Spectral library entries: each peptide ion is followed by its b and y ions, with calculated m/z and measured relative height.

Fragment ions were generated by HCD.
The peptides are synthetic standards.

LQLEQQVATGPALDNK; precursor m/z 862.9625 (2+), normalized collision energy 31
mz 147.113 abund 20 "y1"
mz 242.150 abund 100 "b2"
mz 261.156 abund 19 "y2"
mz 355.234 abund 16 "b3"
mz 376.183 abund 21 "y3"
mz 484.277 abund 20 "b4"
mz 489.267 abund 17 "y4"
mz 493.269 abund 10 "y10^2"
mz 560.304 abund 3 "y5"
mz 612.335 abund 12 "b5"
mz 621.328 abund 4 "y12^2"
mz 657.357 abund 24 "y6"
mz 714.378 abund 31 "y7"
mz 806.420 abund 1 "y15^2"
mz 815.426 abund 34 "y8"
mz 886.463 abund 54 "y9"
mz 910.499 abund 2 "b8"
mz 985.531 abund 26 "y10"
mz 1011.547 abund 1 "b9"
mz 1068.568 abund 2 "b10"
mz 1113.590 abund 16 "y11"
mz 1241.648 abund 4 "y12"
mz 1370.691 abund 5 "y13"
mz 1464.769 abund 1 "b14"
mz 1483.775 abund 12 "y14"

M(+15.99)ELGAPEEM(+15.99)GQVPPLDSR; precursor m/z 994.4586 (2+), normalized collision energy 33
mz 175.119 abund 14 "y1"
mz 262.151 abund 30 "y2"
mz 277.085 abund 16 "b2"
mz 377.178 abund 6 "y3"
mz 390.169 abund 15 "b3"
mz 447.191 abund 7 "b4"
mz 518.228 abund 5 "b5"
mz 587.315 abund 8 "y5"
mz 684.367 abund 100 "y6"
mz 735.848 abund 6 "y13^2"
mz 783.436 abund 9 "y7"
mz 968.516 abund 10 "y9"
mz 1115.551 abund 4 "y10"
mz 1470.689 abund 18 "y13"

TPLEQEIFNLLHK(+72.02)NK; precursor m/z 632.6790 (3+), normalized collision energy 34
mz 147.113 abund 21 "y1"
mz 199.108 abund 33 "b2"
mz 261.156 abund 24 "y2"
mz 299.669 abund 27 "y4^2"
mz 312.192 abund 24 "b3"
mz 356.211 abund 11 "y5^2"
mz 441.234 abund 28 "b4"
mz 461.272 abund 59 "y3"
mz 469.775 abund 11 "y7^2"
mz 543.309 abund 22 "y8^2"
mz 569.293 abund 19 "b5"
mz 598.331 abund 100 "y4"
mz 664.372 abund 15 "y10^2"
mz 698.336 abund 54 "b6"
mz 711.415 abund 65 "y5"
mz 728.401 abund 13 "y11^2"
mz 792.923 abund 20 "y12^2"
mz 811.420 abund 36 "b7"
mz 824.499 abund 37 "y6"
mz 849.465 abund 17 "y13^2"
mz 938.542 abund 47 "y7"
mz 958.488 abund 11 "b8"
mz 1085.610 abund 57 "y8"
mz 1198.694 abund 20 "y9"
mz 1327.737 abund 14 "y10"

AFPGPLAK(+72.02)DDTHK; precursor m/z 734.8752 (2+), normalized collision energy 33
mz 147.113 abund 16 "y1"
mz 219.113 abund 7 "b2"
mz 284.172 abund 5 "y2"
mz 385.219 abund 12 "y3"
mz 500.246 abund 8 "y4"
mz 548.785 abund 45 "y9^2"
mz 577.296 abund 22 "y10^2"
mz 615.273 abund 12 "y5"
mz 625.822 abund 100 "y11^2"
mz 699.357 abund 3 "y12^2"
mz 815.389 abund 23 "y6"
mz 886.427 abund 33 "y7"
mz 999.511 abund 11 "y8"
mz 1096.563 abund 18 "y9"
mz 1153.585 abund 28 "y10"
mz 1250.638 abund 23 "y11"

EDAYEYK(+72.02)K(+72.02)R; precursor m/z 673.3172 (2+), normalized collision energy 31
mz 175.119 abund 47 "y1"
mz 245.077 abund 42 "b2"
mz 316.114 abund 32 "b3"
mz 369.711 abund 2 "y4^2"
mz 375.235 abund 27 "y2"
mz 479.177 abund 3 "b4"
mz 515.764 abund 6 "y6^2"
mz 575.351 abund 44 "y3"
mz 608.220 abund 1 "b5"
mz 738.414 abund 88 "y4"
mz 867.457 abund 100 "y5"
mz 1030.520 abund 34 "y6"
mz 1101.557 abund 19 "y7"
mz 1216.584 abund 7 "y8"

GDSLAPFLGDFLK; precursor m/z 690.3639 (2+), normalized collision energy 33
mz 147.113 abund 20 "y1"
mz 173.056 abund 4 "b2"
mz 260.088 abund 12 "b3"
mz 260.197 abund 14 "y2"
mz 373.172 abund 1 "b4"
mz 407.265 abund 3 "y3"
mz 692.398 abund 100 "y6"
mz 858.436 abund 1 "b9"

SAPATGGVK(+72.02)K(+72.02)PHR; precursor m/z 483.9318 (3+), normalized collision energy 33
mz 159.076 abund 15 "b2"
mz 175.119 abund 29 "y1"
mz 205.119 abund 10 "y3^2"
mz 256.129 abund 2 "b3"
mz 305.177 abund 2 "y4^2"
mz 312.178 abund 9 "y2"
mz 327.166 abund 3 "b4"
mz 405.235 abund 13 "y5^2"
mz 409.231 abund 100 "y3"
mz 454.769 abund 4 "y6^2"
mz 483.280 abund 6 "y7^2"
mz 511.791 abund 20 "y8^2"
mz 562.315 abund 28 "y9^2"
mz 597.833 abund 14 "y10^2"
mz 609.347 abund 43 "y4"
mz 646.359 abund 7 "y11^2"
mz 809.463 abund 46 "y5"
mz 908.531 abund 5 "y6"
mz 965.553 abund 10 "y7"
mz 1022.574 abund 22 "y8"
mz 1123.622 abund 13 "y9"
mz 1194.659 abund 7 "y10"

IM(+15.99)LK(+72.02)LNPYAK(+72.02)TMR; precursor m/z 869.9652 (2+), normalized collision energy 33
mz 175.119 abund 29 "y1"
mz 261.127 abund 62 "b2"
mz 306.159 abund 3 "y2"
mz 374.211 abund 28 "b3"
mz 407.207 abund 8 "y3"
mz 574.327 abund 18 "b4"
mz 607.323 abund 8 "y4"
mz 678.360 abund 7 "y5"
mz 687.411 abund 3 "b5"
mz 801.454 abund 4 "b6"
mz 841.424 abund 7 "y6"
mz 938.476 abund 100 "y7"
mz 1052.519 abund 83 "y8"
mz 1165.603 abund 71 "y9"
mz 1332.723 abund 4 "b10"
mz 1365.719 abund 30 "y10"
mz 1478.804 abund 39 "y11"